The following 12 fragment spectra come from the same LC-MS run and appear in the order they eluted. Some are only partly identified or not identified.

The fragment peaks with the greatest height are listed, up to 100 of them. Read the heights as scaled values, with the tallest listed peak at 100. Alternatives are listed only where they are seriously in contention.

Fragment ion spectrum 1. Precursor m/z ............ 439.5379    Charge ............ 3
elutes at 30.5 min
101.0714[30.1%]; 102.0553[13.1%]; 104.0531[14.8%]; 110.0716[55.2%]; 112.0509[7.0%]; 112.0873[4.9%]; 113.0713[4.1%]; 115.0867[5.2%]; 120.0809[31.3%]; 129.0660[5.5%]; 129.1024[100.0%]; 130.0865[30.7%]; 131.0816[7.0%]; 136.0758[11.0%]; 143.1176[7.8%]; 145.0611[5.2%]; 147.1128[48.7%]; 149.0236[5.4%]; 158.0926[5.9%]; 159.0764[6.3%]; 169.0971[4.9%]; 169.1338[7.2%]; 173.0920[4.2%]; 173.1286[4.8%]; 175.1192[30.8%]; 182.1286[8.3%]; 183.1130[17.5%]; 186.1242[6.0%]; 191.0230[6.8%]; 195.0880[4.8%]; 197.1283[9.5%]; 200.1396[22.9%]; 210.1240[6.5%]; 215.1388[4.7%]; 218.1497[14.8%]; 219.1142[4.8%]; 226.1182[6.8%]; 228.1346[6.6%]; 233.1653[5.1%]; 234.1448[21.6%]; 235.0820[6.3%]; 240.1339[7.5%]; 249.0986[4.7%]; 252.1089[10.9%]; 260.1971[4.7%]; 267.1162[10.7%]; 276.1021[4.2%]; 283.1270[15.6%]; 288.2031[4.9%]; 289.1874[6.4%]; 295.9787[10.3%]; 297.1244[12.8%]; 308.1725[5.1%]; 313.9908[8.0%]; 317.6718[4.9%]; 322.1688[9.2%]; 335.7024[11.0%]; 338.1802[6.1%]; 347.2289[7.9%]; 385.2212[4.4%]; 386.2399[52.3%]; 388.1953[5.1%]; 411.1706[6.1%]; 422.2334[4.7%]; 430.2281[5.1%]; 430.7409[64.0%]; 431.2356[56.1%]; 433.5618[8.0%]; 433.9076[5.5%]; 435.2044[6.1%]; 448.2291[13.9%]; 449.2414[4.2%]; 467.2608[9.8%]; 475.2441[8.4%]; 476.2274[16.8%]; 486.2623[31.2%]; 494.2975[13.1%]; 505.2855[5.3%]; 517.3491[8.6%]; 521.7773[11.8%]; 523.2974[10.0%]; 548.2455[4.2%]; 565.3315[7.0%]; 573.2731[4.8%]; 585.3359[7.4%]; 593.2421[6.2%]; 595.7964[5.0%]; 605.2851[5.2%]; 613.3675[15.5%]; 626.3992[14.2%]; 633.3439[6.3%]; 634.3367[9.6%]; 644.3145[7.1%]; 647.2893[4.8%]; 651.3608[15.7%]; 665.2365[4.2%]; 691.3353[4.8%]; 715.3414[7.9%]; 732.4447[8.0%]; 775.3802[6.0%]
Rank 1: none found

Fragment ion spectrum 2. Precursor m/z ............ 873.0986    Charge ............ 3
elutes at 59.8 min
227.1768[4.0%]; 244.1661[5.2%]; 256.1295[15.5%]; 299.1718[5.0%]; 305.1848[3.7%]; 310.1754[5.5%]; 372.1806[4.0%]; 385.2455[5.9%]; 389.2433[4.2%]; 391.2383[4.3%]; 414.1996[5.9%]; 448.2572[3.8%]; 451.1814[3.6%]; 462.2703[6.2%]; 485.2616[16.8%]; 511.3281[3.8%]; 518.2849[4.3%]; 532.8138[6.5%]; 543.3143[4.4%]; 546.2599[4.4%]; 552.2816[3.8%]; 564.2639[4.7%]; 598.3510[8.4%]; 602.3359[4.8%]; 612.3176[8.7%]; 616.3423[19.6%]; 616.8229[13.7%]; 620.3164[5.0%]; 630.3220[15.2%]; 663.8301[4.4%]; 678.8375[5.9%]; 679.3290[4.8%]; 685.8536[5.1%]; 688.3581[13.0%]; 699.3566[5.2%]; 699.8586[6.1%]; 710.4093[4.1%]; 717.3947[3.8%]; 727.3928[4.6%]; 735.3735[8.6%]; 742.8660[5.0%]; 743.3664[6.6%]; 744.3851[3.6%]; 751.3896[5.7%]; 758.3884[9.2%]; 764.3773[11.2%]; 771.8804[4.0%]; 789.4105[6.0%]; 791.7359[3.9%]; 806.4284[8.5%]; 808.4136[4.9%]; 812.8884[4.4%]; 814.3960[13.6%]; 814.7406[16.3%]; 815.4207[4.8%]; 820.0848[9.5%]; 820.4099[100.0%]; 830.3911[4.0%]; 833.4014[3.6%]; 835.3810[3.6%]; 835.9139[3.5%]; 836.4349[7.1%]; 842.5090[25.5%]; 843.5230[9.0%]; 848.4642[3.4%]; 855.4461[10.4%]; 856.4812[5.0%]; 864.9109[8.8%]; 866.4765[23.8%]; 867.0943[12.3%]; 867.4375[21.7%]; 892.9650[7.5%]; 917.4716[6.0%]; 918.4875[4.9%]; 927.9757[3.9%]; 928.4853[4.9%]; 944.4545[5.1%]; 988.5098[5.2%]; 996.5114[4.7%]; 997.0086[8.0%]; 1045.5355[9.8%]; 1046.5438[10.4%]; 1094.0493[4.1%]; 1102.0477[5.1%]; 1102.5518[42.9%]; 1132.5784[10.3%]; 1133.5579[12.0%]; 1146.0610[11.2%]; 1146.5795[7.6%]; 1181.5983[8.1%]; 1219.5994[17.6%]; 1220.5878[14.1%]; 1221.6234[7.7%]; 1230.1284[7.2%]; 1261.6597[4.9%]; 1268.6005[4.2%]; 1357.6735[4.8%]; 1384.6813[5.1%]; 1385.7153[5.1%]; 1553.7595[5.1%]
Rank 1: none found

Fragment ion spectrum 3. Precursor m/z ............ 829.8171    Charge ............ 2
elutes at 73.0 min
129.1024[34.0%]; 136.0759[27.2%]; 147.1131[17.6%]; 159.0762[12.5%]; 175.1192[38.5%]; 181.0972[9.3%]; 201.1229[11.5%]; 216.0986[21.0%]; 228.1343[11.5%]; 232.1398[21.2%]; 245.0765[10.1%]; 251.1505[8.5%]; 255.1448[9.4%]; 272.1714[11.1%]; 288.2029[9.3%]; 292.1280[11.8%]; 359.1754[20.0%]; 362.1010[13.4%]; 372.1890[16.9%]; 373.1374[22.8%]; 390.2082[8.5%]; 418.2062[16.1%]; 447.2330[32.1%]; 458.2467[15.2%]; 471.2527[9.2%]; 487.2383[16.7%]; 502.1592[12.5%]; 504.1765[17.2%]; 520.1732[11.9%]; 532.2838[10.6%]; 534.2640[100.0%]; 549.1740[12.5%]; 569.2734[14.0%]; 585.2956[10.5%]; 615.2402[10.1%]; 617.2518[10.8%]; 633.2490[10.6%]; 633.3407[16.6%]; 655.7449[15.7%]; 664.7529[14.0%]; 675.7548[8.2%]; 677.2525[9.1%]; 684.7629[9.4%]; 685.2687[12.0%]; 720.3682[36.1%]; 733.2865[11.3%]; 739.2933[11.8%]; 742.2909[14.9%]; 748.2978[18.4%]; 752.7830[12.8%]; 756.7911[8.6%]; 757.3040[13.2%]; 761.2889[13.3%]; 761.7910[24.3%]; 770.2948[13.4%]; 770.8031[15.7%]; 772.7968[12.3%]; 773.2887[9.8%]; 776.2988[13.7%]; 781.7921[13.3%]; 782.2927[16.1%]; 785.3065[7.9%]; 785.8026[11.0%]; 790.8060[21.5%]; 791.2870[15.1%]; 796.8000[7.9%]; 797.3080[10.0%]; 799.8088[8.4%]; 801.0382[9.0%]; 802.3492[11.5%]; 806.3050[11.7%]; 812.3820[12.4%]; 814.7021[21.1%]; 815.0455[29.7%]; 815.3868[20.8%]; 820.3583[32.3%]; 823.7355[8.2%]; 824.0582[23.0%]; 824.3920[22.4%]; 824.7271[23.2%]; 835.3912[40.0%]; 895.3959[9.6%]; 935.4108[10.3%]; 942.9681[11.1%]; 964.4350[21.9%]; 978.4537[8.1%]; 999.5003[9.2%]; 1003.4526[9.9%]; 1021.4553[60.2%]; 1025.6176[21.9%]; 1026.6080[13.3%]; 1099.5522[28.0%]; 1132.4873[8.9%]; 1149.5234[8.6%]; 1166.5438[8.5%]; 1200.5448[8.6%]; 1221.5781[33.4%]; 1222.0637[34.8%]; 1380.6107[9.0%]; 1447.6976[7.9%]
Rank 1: no confident match

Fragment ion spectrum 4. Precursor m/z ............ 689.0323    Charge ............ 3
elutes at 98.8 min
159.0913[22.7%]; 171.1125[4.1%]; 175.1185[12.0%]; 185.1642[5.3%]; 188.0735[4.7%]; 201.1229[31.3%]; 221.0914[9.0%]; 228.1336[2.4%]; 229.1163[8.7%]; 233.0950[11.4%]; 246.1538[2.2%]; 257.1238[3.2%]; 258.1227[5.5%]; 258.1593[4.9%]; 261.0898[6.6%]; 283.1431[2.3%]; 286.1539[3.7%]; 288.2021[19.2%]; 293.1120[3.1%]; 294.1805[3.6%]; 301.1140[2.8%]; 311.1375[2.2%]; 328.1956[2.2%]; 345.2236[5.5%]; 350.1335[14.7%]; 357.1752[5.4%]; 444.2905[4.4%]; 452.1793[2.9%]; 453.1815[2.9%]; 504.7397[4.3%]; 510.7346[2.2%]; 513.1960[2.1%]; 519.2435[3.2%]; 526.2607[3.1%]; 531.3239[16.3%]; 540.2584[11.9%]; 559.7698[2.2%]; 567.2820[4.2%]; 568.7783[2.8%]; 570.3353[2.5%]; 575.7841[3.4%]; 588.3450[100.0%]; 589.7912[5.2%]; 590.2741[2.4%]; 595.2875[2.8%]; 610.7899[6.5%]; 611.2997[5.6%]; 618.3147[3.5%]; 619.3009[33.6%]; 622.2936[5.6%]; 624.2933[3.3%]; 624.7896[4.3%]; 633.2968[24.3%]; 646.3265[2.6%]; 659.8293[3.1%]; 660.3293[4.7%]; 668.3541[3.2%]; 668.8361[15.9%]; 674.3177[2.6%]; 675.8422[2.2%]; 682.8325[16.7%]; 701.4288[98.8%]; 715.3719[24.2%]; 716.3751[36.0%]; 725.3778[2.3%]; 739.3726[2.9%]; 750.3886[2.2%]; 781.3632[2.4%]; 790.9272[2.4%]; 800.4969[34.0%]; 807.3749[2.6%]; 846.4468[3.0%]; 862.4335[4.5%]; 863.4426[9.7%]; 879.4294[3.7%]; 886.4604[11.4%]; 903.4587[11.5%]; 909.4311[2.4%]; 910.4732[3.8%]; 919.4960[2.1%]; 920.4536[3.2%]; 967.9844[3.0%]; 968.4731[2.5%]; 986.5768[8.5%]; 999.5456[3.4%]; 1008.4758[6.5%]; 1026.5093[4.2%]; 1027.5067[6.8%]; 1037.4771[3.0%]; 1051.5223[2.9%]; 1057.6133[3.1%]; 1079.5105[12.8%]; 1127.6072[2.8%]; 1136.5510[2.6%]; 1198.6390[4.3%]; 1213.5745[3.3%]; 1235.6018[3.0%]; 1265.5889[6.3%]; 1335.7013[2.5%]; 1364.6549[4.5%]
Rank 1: DIQQHKEEAWVIGSVVAR (prob. 0.99)
Error: -0.1 ppm
Labelled peaks:
175.1185: y1+
246.1538: y2+
345.2236: y3+
444.2905: y4+
531.3239: y5+
588.3450: y6+
701.4288: y7+
800.4969: y8+
986.5768: y9+
1057.6133: y10+
790.9272: y14++
229.1163: b2+
357.1752: b3+
622.2936: b5+
750.3886: b6+
879.4294: b7+
1008.4758: b8+
504.7397: b8++
1079.5105: b9+
540.2584: b9++
1265.5889: b10+
633.2968: b10++
1364.6549: b11+
682.8325: b11++
739.3726: b12++
910.4732: b16++
328.1956: y3-NH3+
570.3353: y6-H2O+
846.4468: y15-NH3++
624.2933: b10-H2O++
624.7896: b10-NH3++
674.3177: b11-NH3++
201.1229: a2+
171.1125: int. IG
257.1238: int. QQ
258.1227: int. AW
258.1593: int. WV-CO
286.1539: int. WV
159.0913: Imm-W
Looks chimeric with: MEGGGAEVHAQLPSLEGDLR, charge 3, m/z 689.34; its peaks: b2+ 261.0898, y2+ 288.2021, y8+ 886.4604, y9+ 999.5456, y10+ 1127.6072, y11+ 1198.6390, y12+ 1335.7013

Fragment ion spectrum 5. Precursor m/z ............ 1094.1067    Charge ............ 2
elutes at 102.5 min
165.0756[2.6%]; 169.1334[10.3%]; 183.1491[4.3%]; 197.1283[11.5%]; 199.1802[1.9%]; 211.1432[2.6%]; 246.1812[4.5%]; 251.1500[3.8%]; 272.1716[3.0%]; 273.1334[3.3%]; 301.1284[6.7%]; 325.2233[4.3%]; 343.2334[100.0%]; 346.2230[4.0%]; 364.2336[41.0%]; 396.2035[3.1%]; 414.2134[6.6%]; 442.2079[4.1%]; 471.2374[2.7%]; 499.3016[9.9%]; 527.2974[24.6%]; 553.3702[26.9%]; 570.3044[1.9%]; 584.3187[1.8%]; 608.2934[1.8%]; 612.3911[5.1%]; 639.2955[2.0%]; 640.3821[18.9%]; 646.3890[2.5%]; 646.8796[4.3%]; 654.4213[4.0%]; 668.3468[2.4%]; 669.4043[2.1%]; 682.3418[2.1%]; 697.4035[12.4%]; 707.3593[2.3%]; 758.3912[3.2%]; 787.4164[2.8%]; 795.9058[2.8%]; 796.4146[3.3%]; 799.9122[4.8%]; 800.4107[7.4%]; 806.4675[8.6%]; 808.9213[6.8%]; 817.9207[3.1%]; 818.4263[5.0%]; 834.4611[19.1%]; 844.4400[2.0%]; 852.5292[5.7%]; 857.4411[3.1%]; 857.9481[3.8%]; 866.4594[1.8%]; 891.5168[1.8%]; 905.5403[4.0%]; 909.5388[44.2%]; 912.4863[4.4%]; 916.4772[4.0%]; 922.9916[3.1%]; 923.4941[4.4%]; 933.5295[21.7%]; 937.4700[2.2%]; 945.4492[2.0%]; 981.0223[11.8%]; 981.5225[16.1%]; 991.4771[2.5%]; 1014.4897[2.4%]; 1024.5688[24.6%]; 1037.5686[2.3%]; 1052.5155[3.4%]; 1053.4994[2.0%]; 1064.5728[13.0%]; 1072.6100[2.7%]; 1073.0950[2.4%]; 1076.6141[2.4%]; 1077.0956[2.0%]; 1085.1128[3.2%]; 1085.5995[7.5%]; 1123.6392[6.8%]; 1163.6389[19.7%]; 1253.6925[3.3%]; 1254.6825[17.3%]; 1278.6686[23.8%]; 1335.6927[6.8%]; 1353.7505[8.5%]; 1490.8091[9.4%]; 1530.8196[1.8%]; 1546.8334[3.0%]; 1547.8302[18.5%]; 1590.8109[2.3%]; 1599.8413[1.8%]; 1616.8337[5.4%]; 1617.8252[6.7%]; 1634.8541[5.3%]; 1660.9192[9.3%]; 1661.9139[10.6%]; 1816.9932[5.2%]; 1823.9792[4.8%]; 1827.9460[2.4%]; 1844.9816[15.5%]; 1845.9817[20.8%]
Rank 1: no confident match

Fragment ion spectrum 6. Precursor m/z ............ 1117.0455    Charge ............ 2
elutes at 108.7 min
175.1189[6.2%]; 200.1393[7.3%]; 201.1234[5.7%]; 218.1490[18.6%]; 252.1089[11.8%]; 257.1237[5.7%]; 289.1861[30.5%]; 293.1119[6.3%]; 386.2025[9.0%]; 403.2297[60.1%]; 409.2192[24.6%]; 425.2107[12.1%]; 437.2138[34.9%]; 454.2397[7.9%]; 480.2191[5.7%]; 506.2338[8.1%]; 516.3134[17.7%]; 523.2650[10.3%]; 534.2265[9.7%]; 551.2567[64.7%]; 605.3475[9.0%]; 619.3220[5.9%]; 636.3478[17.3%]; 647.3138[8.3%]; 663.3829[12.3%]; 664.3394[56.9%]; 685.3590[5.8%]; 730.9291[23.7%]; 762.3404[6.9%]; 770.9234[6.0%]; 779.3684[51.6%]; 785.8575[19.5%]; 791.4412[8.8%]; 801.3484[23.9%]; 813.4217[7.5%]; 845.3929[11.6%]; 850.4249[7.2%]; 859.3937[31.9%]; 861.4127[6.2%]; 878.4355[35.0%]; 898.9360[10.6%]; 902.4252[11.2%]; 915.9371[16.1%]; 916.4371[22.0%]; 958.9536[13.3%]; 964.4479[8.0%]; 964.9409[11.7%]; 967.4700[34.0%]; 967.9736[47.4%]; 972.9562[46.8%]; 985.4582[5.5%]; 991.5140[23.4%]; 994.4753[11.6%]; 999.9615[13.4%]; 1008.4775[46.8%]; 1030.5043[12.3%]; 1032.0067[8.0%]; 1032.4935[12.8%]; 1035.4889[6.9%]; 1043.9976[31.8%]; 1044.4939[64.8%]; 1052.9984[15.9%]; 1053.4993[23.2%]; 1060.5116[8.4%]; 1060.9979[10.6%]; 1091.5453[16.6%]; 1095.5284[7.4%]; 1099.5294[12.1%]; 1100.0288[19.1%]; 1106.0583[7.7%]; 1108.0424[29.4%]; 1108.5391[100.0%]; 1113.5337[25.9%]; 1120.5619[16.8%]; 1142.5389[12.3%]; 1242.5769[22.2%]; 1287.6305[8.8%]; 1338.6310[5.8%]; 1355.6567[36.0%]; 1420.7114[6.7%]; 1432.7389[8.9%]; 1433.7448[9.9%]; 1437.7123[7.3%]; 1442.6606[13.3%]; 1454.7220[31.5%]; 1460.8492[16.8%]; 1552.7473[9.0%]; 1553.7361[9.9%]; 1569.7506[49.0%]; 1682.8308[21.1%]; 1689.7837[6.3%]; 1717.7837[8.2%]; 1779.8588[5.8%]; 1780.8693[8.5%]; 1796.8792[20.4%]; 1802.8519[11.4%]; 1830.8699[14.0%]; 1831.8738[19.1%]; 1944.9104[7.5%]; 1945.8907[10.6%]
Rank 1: no peptide assigned

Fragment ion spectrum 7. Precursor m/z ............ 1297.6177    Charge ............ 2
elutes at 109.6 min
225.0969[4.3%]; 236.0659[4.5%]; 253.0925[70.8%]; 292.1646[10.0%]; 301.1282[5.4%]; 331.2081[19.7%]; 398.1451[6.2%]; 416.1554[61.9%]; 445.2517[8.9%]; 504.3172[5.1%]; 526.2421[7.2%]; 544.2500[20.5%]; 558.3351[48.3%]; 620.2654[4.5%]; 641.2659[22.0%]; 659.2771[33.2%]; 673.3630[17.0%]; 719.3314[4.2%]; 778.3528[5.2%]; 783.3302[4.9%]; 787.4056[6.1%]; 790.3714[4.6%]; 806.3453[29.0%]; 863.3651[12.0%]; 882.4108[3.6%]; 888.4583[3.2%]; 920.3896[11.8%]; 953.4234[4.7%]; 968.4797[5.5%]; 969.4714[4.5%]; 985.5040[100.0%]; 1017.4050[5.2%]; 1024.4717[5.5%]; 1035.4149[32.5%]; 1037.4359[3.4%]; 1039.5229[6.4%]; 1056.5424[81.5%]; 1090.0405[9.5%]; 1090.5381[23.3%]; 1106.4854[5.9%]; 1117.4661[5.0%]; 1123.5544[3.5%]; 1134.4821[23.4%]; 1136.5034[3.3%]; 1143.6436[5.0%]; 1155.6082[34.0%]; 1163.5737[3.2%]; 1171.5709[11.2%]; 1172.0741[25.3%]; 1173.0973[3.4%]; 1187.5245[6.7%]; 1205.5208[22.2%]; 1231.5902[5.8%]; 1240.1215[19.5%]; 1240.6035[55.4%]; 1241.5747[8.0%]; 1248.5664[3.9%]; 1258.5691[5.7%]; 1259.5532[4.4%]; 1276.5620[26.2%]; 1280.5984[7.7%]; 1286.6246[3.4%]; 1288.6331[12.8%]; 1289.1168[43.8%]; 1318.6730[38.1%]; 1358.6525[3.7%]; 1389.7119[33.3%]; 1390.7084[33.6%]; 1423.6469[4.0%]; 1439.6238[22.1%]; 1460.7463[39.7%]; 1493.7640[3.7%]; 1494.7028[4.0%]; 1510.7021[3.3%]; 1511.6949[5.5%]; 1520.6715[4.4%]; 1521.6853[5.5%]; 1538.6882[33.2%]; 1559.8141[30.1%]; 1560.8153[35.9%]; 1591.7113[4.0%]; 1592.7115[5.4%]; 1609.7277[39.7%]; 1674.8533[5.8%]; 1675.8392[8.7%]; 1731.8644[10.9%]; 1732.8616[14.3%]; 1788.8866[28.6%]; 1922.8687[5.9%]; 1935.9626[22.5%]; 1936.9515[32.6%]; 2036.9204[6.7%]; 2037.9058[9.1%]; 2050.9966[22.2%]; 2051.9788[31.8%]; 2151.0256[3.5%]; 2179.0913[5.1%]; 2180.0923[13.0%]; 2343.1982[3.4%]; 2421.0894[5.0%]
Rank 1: DHYKDFGGDVAAYVAPTNDLNGVR (prob. 0.99)
Error: +0.4 ppm
Labelled peaks:
331.2081: y3+
445.2517: y4+
558.3351: y5+
673.3630: y6+
787.4056: y7+
888.4583: y8+
985.5040: y9+
1056.5424: y10+
1155.6082: y11+
1318.6730: y12+
1389.7119: y13+
1460.7463: y14+
1559.8141: y15+
1674.8533: y16+
1731.8644: y17+
1788.8866: y18+
1935.9626: y19+
968.4797: y19++
2050.9966: y20+
2179.0913: y21+
1090.0405: y21++
1171.5709: y22++
253.0925: b2+
416.1554: b3+
544.2500: b4+
659.2771: b5+
806.3453: b6+
863.3651: b7+
920.3896: b8+
1035.4149: b9+
1134.4821: b10+
1205.5208: b11+
1276.5620: b12+
1439.6238: b13+
1538.6882: b14+
1609.7277: b15+
1039.5229: y10-NH3+
1231.5902: y23-NH3++
398.1451: b3-H2O+
526.2421: b4-H2O+
641.2659: b5-H2O+
1017.4050: b9-H2O+
1117.4661: b10-NH3+
1520.6715: b14-H2O+
1591.7113: b15-H2O+
1592.7115: b15-NH3+
225.0969: a2+
778.3528: a6+
1106.4854: a10+
1248.5664: a12+
1510.7021: a14+
292.1646: int. YK
301.1282: int. HY
1090.5381: y21++ M+1
1172.0741: y22++ M+1
1390.7084: y13+ M+1
1511.6949: a14+ M+1
1521.6853: b14-H2O+ M+1
1560.8153: y15+ M+1
1732.8616: y17+ M+1
1936.9515: y19+ M+1
2180.0923: y21+ M+1

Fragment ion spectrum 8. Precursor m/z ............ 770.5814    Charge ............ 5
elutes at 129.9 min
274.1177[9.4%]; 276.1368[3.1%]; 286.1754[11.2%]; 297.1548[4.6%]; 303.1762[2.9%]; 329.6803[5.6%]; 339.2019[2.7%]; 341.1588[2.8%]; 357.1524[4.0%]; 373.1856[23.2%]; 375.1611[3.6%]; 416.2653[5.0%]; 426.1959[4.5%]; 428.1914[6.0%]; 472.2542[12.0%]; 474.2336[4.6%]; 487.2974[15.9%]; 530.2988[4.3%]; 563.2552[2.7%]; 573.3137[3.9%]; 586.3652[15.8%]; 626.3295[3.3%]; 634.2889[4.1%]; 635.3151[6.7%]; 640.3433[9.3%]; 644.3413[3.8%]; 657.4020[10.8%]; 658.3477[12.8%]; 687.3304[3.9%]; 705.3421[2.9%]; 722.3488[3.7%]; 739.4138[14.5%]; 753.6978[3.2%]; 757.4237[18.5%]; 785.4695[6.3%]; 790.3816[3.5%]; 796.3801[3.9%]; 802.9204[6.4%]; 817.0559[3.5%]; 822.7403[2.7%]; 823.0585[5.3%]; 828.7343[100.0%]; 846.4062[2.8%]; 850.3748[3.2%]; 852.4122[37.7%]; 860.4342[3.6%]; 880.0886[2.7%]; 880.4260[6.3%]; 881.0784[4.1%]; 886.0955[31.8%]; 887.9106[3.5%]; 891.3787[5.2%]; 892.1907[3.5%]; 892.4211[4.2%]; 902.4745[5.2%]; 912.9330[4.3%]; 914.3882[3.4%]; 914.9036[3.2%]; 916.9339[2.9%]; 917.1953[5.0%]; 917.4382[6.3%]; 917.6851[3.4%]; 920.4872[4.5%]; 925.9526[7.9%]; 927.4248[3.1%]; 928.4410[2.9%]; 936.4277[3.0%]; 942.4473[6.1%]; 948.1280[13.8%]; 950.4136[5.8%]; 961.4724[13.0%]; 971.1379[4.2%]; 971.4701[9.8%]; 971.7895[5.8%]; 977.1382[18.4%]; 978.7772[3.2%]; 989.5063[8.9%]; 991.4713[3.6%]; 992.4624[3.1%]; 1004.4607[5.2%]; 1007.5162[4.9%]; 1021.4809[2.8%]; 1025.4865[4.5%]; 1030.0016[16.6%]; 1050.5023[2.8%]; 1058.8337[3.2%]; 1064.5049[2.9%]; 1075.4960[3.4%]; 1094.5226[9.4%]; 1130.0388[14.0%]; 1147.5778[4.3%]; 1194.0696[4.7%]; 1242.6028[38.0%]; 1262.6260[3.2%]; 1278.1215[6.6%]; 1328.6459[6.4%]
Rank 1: none found

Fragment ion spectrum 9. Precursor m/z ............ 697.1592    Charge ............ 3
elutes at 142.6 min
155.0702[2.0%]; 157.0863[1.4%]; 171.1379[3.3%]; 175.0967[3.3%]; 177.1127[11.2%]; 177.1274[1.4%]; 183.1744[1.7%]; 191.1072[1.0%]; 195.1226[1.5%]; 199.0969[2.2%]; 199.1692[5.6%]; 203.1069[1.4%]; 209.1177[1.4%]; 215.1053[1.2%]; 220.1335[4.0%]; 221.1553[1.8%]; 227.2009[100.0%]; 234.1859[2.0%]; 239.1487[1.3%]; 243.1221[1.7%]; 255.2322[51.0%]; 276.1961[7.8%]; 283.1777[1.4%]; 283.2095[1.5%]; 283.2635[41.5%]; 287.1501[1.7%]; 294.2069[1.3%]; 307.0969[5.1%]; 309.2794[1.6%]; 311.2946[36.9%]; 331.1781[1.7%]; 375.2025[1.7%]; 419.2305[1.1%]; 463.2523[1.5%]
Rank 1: not identified

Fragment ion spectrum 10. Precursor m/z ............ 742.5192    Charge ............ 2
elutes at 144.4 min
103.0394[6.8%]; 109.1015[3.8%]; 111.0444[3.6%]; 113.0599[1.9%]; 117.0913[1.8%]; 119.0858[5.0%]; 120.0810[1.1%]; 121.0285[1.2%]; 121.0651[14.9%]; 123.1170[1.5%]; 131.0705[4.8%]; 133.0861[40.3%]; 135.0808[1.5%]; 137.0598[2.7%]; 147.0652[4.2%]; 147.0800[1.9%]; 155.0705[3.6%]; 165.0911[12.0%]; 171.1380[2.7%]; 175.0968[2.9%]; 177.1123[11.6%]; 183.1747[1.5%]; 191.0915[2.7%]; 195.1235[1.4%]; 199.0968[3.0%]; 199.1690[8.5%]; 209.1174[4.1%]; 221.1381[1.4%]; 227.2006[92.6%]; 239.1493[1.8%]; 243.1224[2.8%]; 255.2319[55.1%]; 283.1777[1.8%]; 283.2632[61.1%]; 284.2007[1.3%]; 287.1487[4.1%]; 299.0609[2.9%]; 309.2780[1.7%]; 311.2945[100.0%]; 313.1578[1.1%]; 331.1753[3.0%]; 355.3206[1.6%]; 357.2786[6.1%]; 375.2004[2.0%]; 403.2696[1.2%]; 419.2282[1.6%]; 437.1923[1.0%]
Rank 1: no confident match

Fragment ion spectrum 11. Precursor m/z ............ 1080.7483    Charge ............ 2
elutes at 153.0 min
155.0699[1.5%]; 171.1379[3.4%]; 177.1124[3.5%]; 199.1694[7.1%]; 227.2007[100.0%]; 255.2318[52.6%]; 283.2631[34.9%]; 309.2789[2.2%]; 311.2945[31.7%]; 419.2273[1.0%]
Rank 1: no reliable match

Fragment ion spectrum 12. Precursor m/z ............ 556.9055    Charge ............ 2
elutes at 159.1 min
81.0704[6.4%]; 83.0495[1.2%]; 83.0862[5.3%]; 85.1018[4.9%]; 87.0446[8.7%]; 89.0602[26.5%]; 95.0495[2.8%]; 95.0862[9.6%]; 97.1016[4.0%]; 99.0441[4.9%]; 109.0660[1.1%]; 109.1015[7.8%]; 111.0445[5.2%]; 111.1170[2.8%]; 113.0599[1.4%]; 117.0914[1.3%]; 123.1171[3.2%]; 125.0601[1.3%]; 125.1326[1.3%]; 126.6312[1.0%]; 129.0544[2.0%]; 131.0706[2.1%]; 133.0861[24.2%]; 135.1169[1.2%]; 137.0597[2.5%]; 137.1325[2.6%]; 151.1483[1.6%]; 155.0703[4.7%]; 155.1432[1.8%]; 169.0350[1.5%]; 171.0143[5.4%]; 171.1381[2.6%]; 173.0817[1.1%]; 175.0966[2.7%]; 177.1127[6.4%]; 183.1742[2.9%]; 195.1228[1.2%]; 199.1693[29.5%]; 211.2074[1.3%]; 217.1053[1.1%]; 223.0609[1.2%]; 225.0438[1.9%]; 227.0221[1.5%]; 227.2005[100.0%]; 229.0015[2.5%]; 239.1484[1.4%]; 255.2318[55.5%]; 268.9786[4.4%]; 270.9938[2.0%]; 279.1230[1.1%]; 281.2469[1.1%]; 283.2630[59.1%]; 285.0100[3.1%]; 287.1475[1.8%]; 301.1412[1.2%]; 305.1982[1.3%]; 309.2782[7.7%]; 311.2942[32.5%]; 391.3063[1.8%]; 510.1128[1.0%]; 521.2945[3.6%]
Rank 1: no reliable match

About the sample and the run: Species in the dataset: Homo sapiens and Mus musculus. Enzyme: trypsin. Run on Q Exactive.